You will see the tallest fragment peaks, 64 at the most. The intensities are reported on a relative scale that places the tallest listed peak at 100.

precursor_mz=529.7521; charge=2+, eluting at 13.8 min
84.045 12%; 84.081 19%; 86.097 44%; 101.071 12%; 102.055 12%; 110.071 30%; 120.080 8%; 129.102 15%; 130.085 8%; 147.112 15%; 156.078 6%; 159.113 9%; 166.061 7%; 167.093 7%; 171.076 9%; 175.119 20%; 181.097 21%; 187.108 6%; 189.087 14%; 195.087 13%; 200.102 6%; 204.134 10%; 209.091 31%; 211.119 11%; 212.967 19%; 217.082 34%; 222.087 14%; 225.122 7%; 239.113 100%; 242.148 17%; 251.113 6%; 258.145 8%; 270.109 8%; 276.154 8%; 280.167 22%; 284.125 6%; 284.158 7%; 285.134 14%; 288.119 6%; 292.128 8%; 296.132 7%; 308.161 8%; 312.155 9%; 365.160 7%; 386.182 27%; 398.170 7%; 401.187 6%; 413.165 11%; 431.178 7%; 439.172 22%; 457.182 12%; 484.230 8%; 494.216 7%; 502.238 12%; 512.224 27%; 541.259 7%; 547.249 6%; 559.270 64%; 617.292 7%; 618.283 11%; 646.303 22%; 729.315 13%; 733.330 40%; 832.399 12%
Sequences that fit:
1. EPVSSPGEEK - 0.99
PTMs: none
Elemental formula: C44H71N11O19
Calculated monoisotopic mass: 1057.4928 Da
Precursor error: -2.9 ppm
Source protein: SDPR protein (CAVIN2, Q17QZ6)
Protein positions: 214-223
Taxon: Bos taurus
Measured neutral mass: 1057.490 Da
Order taken from the database: E1-P2, P6-E8
Peak identities: y1 147.112, y2 276.154, y5 559.270, y6 646.303, y7 733.330, y8 832.399, y1-18 129.102, y1-17 130.085, y2-18 258.145, y5-18 541.259, b2-18 209.091, b3-18 308.161, a1 102.055, internal PGE 284.125, internal PVS 284.158, internal PGEE 413.165, E-18 immonium 84.045, K-17 immonium 84.081

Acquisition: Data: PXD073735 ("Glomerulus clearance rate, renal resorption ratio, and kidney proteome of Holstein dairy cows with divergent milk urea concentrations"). Species of origin: Bos taurus. Sample details: strain: German Holstein; material: kidney cortex and medulla; medium: total mixed ration, 15% crude protein. Enzyme used for proteolysis: trypsin. MS instrument: Q Exactive HF.